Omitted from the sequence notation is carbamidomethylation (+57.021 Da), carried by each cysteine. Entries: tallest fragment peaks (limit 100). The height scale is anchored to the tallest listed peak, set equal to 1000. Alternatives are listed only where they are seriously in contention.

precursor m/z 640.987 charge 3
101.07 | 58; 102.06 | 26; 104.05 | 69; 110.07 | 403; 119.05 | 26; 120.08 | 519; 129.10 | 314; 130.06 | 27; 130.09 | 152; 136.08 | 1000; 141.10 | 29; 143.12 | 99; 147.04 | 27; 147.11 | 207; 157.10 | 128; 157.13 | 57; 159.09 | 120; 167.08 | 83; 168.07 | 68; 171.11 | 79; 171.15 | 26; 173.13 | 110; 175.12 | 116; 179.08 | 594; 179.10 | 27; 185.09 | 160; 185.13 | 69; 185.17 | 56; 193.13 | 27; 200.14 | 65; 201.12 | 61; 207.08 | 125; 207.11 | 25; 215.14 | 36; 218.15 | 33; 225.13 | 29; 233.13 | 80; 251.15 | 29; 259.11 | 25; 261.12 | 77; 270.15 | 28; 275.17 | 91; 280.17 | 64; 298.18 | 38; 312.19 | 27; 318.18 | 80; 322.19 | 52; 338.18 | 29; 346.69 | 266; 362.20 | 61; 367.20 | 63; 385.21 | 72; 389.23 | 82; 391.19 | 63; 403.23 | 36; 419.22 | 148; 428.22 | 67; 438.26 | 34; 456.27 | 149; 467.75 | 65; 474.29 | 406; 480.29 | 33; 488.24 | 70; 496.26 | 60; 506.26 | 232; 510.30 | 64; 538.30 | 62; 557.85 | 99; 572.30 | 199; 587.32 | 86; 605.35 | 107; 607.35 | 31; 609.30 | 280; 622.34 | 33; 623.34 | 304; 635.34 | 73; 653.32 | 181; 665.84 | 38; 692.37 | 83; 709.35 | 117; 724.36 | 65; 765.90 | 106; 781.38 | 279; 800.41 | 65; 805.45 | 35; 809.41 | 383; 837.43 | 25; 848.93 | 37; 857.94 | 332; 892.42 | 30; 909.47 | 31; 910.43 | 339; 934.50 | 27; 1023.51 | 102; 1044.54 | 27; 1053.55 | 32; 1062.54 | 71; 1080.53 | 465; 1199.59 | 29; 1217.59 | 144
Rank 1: [Carbamyl]-YPSLSLHGIEGAFSGSGAK
Match probability: 99%
Molecular formula: C85H129N23O28
Calculated mass: 1919.9377 Da
Bond coverage: 18 of 18
From protein: Cytosolic non-specific dipeptidase (CNDP2, Q96KP4)
Species: Homo sapiens
Order taken from the database: none
Fragment assignments: 102.06: Imm-E; 110.07: Imm-H; 120.08: Imm-F; 129.10: y1-H2O; 130.09: y1-NH3; 136.08: Imm-Y; 143.12: int. GI-CO; 147.11: y1; 157.10: int. PS-CO; 167.08: int. PS-H2O; 171.11: int. GI; 179.08: a1; 185.09: int. PS; 200.14: y2-H2O; 201.12: y2-NH3; 207.08: b1; 218.15: y2; 251.15: int. LH; 275.17: y3; 280.17: int. PSL-H2O; 298.18: int. PSL; 338.18: int. SLH; 362.20: y4; 385.21: int. PSLS; 391.19: y9²⁺; 419.22: y5; 488.24: y6-H2O; 506.26: y6; 572.30: y18³⁺; 609.30: y13²⁺; 653.32: y7; 665.84: y14²⁺; 709.35: y15²⁺; 724.36: y8; 765.90: y16²⁺; 781.38: y9; 800.41: y17-H2O²⁺; 809.41: y17²⁺; 848.93: y18-H2O²⁺; 857.94: y18²⁺; 892.42: y10-H2O; 910.43: y10; 1023.51: y11; 1080.53: y12; 1199.59: y13-H2O; 1217.59: y13

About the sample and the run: Sample source (organism): Homo sapiens. Experimental condition: material: liver tissue; method: LC-MS/MS, Q Exactive HF. Digestion was done with trypsin. Fragmented by HCD.